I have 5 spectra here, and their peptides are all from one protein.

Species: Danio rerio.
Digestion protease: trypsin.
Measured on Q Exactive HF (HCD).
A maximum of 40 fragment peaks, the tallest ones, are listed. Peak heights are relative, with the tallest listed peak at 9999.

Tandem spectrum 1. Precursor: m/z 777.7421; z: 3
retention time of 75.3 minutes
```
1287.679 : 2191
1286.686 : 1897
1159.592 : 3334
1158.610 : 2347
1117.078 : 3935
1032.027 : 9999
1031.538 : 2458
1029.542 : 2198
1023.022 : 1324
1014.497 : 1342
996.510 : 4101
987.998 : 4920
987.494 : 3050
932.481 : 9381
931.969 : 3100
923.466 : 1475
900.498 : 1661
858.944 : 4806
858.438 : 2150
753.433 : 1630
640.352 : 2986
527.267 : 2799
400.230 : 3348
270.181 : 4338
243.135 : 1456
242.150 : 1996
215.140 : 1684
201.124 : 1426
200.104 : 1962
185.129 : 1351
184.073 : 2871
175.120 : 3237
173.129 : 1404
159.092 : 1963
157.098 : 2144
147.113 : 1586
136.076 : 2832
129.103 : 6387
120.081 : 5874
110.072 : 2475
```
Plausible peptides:
* VGLAQFSENVKEEFLLNTHR (99%)
What each peak is:
y(1) +R	175.120
y(4) +NTH	527.267
y(5) +L	640.352
y(6) +L	753.433
y(7) +F	900.498
y(8) +E	1029.542
y(9) +E	1158.610
y(10) +K	1286.686
y(14)^2	858.438
y(15)^2 +F	931.969
y(17)^2 +AQ	1031.538
b(2) +VG	157.098
b(3) +L	270.181
y(15)-NH3^2	923.466
y(16)-NH3^2	987.494
y(17)-NH3^2	1023.022
a(2)	129.103
int LA	185.129
int AQ	200.104
int GLA	242.150
immonium H	110.072
immonium F	120.081
y(16)-NH3^2 13C	987.998
y(10) 13C	1287.679

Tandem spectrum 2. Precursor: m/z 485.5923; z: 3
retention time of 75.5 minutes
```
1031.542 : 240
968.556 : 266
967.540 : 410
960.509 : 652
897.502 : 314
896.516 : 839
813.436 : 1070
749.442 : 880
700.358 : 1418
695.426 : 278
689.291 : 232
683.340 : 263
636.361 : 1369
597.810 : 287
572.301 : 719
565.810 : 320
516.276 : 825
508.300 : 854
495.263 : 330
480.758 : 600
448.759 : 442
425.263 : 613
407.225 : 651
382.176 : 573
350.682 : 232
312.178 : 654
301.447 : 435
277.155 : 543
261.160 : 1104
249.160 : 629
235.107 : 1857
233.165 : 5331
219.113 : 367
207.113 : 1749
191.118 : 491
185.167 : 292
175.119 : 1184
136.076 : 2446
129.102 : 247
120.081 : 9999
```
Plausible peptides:
* FLYAFLQM[Oxidation]LHR (99%)
What each peak is:
y(1) +R	175.119
y(2) +H	312.178
y(3) +L	425.263
y(4) +M[Oxidation]	572.301
y(5) +Q	700.358
y(5)^2	350.682
y(6) +L	813.436
y(6)^2	407.225
y(7) +F	960.509
y(7)^2	480.758
y(8) +A	1031.542
y(8)^2	516.276
y(9)^2 +Y	597.810
b(2) +FL	261.160
b(4) +YA	495.263
y(4)-CH4SO	508.300
y(5)-CH4SO	636.361
y(6)-CH4SO	749.442
y(7)-CH4SO	896.516
y(7)-CH4SO^2	448.759
y(9)-CH4SO^2	565.810
a(2)	233.165
int AF-CO	191.118
int YA-CO	207.113
int AF	219.113
int YA	235.107
int LY-CO	249.160
int LY	277.155
int YAF	382.176
immonium F	120.081
immonium Y	136.076

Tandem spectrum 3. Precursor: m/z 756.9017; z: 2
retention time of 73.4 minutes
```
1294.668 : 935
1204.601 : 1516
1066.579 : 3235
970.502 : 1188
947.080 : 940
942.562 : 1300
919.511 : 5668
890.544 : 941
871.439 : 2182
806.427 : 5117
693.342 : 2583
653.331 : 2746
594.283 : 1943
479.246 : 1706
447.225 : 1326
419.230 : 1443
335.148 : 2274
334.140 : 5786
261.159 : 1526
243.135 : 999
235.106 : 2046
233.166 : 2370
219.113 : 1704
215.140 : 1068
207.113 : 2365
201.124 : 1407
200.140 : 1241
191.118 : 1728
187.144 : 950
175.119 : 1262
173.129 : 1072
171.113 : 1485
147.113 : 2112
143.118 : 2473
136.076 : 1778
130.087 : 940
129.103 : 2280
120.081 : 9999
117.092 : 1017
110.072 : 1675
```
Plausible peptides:
* FADLFILVDSSASK (99%)
What each peak is:
y(1) +K	147.113
y(5)	479.246
y(7) +VD	693.342
y(8) +L	806.427
y(10) +FI	1066.579
b(2) +FA	219.113
b(3) +D	334.140
b(4) +L	447.225
y(1)-H2O	129.103
y(1)-NH3	130.087
a(2)	191.118
a(4)	419.230
int LF-CO	233.166
int LF	261.159
immonium F	120.081

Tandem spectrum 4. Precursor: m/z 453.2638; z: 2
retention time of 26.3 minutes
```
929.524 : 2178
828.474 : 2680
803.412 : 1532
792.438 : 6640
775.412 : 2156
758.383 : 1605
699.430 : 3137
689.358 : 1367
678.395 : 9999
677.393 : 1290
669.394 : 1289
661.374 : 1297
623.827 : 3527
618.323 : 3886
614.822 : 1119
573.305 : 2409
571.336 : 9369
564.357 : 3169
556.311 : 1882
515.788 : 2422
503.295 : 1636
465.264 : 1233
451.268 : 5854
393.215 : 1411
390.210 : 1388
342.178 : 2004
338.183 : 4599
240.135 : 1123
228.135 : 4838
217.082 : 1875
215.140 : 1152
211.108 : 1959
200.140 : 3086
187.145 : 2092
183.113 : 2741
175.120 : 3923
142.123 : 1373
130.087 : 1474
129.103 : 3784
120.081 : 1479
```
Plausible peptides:
* LNNLIYR (99%)
What each peak is:
y(1) +R	175.120
y(2) +Y	338.183
y(3) +I	451.268
y(4) +L	564.357
y(5) +N	678.395
y(6) +N	792.438
b(2) +LN	228.135
b(3) +N	342.178
y(5)-NH3	661.374
y(6)-NH3	775.412
b(2)-NH3	211.108
a(2)	200.140
Another precursor seems to contribute: LTDTTEKPLWR/3 at m/z 453.91, with b(2) 215.140, y(4) 571.336, y(5) 699.430, y(6) 828.474, y(7) 929.524

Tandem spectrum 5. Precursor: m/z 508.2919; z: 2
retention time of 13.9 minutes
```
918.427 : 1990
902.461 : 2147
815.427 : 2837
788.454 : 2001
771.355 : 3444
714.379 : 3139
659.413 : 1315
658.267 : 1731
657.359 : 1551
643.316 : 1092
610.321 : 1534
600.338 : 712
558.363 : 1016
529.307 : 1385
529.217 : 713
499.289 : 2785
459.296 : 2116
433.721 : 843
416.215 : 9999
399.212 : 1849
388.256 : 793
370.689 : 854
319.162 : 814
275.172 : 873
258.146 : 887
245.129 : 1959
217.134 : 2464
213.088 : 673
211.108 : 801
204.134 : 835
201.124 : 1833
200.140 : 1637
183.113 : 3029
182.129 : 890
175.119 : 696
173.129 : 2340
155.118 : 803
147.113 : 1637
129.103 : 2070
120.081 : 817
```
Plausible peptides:
* QVETVALQK (99%)
What each peak is:
y(1) +K	147.113
y(2) +Q	275.172
y(3) +L	388.256
y(4) +A	459.296
y(5) +V	558.363
y(6) +T	659.413
y(7) +E	788.454
y(1)-H2O	129.103
y(2)-NH3	258.146
b(2)-NH3	211.108
b(6)-H2O	610.321
a(2)	200.140
parent-H2O^2	499.289

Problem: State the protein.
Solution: Collagen alpha-6(VI) chain isoform X1 (LOC100535278, A0AC58H351).